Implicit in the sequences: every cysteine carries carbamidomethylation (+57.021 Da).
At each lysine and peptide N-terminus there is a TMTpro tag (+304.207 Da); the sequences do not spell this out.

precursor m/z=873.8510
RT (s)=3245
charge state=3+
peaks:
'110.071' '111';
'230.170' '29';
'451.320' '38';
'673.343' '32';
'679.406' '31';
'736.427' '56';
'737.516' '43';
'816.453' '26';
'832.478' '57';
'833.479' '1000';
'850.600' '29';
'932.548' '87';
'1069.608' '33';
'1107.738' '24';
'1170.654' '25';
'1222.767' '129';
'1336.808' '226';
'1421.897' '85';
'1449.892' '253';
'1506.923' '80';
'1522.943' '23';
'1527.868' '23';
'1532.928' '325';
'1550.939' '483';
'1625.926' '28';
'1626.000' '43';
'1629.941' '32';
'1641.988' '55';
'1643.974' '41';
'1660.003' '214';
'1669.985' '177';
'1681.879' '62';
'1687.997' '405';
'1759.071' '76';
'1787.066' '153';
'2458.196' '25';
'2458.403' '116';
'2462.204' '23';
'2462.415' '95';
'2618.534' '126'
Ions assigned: 451.320 is y1 | 679.406 is y4 | 736.427 is y5 | 833.479 is y6 | 932.548 is y7 | 1069.608 is y8 | 1170.654 is y9 | 737.516 is b1 | 850.600 is b2 | 1107.738 is b5 | 1222.767 is b6 | 1336.808 is b7 | 1449.892 is b8 | 1550.939 is b9 | 1687.997 is b10 | 1787.066 is b11 | 816.453 is y6-NH3 | 1532.928 is b9-H2O | 1669.985 is b10-H2O | 1421.897 is a8 | 1522.943 is a9 | 1660.003 is a10 | 1759.071 is a11 | 110.071 is imm(H)
Call: KIGSLDNITHVPGGGNK [very high]
Elemental formula: C97[13C]21H198N26[15N]6O33
Precursor mass error: -0.5 ppm
Share of listed intensity explained: 82%
Bond coverage: 12 of 16
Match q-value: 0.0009

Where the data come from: The sample comes from Rattus norvegicus. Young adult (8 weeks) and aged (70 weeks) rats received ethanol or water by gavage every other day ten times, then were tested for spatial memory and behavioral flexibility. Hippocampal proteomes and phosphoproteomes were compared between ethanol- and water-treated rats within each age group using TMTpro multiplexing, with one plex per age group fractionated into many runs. The proteins underwent trypsin digestion. Analysis was carried out on Q Exactive HF.